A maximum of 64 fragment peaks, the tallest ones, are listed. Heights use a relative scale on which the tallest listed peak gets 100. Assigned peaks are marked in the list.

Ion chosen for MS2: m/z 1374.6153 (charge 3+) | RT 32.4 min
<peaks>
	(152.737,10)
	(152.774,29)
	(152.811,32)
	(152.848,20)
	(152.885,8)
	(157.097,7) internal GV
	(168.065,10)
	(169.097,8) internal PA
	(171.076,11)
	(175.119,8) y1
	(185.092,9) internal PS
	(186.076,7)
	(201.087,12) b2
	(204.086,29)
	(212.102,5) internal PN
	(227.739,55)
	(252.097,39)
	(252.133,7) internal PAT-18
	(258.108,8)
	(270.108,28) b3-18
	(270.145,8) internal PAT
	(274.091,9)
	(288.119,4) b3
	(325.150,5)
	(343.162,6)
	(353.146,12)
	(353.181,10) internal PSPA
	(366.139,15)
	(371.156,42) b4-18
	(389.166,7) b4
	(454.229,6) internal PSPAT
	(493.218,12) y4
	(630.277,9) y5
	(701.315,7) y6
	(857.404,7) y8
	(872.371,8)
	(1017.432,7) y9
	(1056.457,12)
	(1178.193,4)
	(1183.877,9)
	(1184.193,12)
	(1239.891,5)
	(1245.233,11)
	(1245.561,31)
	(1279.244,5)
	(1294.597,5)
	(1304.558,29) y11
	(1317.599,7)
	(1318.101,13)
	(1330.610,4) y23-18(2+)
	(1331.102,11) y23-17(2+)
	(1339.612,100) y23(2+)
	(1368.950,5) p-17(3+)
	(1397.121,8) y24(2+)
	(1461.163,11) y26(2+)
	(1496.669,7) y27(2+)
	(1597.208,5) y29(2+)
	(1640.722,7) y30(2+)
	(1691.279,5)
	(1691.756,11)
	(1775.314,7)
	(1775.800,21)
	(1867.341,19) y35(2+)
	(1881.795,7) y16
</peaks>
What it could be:
1) [Acetyl]-ASSTPSPATSSNAGADPNTTNLRPTTYDTWC[Carbamidomethyl]GVAHGC[Carbamidomethyl]TR [99%]
Mods: acetylation on the N-terminus, carbamidomethylation on C31 and carbamidomethylation on C37
Formula: C169H261N53O64S2
Precursor error: +0.0 ppm
Intensity explained: 47%
Backbone bonds with an ion: 17 of 38
Order not fixed by the main ion series: A1-S2, P5-T9, S11-N12, G14-A15, P17-R23, P24-D28, T29-W30, G32-V33, G36-T38

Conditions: Peptides were generated by digestion with trypsin. For these spectra the fragmentation method was HCD.